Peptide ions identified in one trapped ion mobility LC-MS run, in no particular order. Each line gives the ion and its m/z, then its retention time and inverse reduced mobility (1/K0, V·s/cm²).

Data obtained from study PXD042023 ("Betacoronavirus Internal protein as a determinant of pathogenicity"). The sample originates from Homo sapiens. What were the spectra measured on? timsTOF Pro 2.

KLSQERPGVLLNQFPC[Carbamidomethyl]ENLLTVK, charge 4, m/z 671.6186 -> 1/K0 0.963, RT 42.4 min
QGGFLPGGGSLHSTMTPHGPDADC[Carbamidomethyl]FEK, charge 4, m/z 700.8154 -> 1/K0 0.947, RT 35.7 min
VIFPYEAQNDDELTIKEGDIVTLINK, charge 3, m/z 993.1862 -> 1/K0 1.176, RT 49.4 min
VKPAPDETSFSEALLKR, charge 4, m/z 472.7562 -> 1/K0 0.808, RT 31.8 min
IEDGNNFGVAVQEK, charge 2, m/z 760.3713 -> 1/K0 0.991, RT 28.0 min
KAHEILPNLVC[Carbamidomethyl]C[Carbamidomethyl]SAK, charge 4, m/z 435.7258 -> 1/K0 0.788, RT 26.2 min
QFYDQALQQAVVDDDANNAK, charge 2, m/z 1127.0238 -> 1/K0 1.218, RT 39.3 min
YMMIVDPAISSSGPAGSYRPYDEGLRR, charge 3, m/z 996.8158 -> 1/K0 1.066, RT 40.5 min
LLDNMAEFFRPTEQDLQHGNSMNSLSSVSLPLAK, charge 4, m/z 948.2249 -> 1/K0 1.137, RT 50.4 min
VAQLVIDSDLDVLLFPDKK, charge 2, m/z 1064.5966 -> 1/K0 1.334, RT 51.6 min
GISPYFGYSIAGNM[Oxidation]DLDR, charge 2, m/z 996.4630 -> 1/K0 1.178, RT 43.2 min
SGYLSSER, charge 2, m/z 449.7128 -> 1/K0 0.786, RT 12.6 min
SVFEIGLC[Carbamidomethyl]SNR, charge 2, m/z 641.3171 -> 1/K0 0.963, RT 38.0 min
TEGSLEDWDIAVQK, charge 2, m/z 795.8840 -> 1/K0 1.061, RT 39.8 min
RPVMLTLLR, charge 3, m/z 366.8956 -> 1/K0 0.711, RT 34.6 min
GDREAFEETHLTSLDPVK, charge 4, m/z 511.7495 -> 1/K0 0.845, RT 33.6 min
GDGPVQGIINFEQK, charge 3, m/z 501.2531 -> 1/K0 0.775, RT 39.5 min
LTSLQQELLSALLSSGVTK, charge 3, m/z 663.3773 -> 1/K0 0.950, RT 55.1 min
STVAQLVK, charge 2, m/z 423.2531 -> 1/K0 0.768, RT 19.9 min
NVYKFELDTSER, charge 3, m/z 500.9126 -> 1/K0 0.819, RT 29.1 min
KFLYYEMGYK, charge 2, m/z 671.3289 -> 1/K0 0.970, RT 31.8 min
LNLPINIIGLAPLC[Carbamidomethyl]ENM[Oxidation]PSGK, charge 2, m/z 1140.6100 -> 1/K0 1.273, RT 53.5 min
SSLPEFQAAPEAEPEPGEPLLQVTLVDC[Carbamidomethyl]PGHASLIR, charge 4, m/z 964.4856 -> 1/K0 1.195, RT 50.3 min
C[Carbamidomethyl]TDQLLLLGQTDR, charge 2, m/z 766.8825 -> 1/K0 1.046, RT 39.5 min
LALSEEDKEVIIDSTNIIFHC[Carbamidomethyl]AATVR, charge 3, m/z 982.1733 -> 1/K0 1.202, RT 50.6 min
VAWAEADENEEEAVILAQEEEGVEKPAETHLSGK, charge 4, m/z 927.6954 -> 1/K0 1.092, RT 42.5 min
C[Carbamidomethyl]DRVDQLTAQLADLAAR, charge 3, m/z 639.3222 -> 1/K0 0.920, RT 44.1 min
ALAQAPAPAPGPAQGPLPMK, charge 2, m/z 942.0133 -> 1/K0 1.139, RT 35.6 min
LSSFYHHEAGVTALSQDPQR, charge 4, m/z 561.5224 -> 1/K0 0.763, RT 26.0 min
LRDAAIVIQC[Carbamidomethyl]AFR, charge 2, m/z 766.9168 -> 1/K0 1.064, RT 42.5 min
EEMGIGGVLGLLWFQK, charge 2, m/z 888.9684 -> 1/K0 1.101, RT 57.3 min
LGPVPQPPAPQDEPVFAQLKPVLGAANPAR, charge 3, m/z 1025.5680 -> 1/K0 1.112, RT 47.9 min
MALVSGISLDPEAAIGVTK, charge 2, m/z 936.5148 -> 1/K0 1.174, RT 49.2 min
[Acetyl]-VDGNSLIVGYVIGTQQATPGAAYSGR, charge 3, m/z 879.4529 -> 1/K0 1.022, RT 48.9 min
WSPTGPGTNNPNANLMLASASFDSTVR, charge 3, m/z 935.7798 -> 1/K0 1.114, RT 45.7 min
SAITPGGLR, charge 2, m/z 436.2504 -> 1/K0 0.770, RT 19.9 min
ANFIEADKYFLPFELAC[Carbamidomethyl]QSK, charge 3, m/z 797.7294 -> 1/K0 1.039, RT 50.3 min
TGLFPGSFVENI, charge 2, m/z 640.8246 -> 1/K0 0.937, RT 53.1 min
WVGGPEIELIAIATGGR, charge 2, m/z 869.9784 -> 1/K0 1.089, RT 53.3 min
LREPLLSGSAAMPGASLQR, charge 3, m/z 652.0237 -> 1/K0 0.988, RT 36.5 min
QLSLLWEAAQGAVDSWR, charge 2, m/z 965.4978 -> 1/K0 1.149, RT 53.4 min